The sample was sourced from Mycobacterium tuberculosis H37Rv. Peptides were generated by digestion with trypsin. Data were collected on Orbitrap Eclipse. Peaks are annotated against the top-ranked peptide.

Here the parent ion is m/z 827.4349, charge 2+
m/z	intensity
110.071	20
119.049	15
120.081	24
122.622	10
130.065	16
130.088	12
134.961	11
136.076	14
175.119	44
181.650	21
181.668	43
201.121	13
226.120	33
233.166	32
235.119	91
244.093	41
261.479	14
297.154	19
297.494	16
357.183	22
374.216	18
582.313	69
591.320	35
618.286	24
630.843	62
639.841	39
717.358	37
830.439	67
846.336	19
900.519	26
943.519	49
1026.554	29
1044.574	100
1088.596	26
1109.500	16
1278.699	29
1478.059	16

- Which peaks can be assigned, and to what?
  175.119 y1+ +R | 374.216 y3+ +QA | 618.286 y5+ +ED | 717.358 y6+ +V | 830.439 y7+ +L | 943.519 y8+ +I | 1044.574 y9+ +T | 591.320 y10++ +H | 1278.699 y11+ +P | 639.841 y11++ | 357.183 y3-NH3+ | 1026.554 y9-H2O+ | 582.313 y10-H2O++ | 630.843 y11-H2O++ | 233.166 a2+ | 235.119 internal PH | 244.093 internal DQ | 110.071 imm H | 120.081 imm F

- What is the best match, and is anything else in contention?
  FIDPHTILVEDQAR (very high)

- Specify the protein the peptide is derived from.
  Probable soluble pyridine nucleotide transhydrogenase (sthA, P9WHH5), residues 117 to 130.